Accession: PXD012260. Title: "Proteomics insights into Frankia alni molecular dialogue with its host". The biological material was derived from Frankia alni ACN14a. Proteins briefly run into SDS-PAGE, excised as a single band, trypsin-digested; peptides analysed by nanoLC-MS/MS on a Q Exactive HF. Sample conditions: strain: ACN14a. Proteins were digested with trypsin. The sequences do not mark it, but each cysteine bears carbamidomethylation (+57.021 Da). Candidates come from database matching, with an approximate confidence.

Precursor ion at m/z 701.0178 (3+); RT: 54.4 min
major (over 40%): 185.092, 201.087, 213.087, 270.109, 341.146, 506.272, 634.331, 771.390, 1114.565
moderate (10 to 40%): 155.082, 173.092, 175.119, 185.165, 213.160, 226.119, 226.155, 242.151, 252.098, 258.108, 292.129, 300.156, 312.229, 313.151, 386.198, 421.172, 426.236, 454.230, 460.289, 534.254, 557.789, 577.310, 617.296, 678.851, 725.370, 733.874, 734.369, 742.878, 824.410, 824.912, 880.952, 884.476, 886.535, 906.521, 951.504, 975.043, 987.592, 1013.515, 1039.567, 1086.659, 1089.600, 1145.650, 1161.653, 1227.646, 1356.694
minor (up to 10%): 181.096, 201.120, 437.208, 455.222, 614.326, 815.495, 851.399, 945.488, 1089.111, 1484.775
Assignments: y1 175.12, y4 506.27, y5 577.31, y6 634.33, y7 771.39, y7^2+ 386.20, y8 884.48, y9 1013.52, y10 1114.57, y10^2+ 557.79, y11 1227.65, y11^2+ 614.33, y12 1356.69, y12^2+ 678.85, y13^2+ 742.88, y14^2+ 824.41, y15^2+ 880.95, b2 213.09, b3 270.11, b4 341.15, b5 454.23, b6 617.30, y13-18^2+ 733.87, b3-18 252.10, a2 185.09, a4 313.15, a5 426.24, int PG 155.08, int PGA 226.12, int GAL 242.15, int QE 258.11, int YQ 292.13, int YQE 421.17, int LYQE 534.25, y14^2+ isotope 824.91
Matches:
1. DPGALYQELTELHGAPAYR - 99%
PTMs: none
Formula: C94H141N25O30
Calculated monoisotopic mass: 2100.0276 Da
Precursor error: +1.9 ppm
Intensity explained: 70%
Backbone bonds with an ion: 15 of 18
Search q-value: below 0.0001
Organism: Frankia alni
Stretches of unproven order: D1-P2, P16-Y18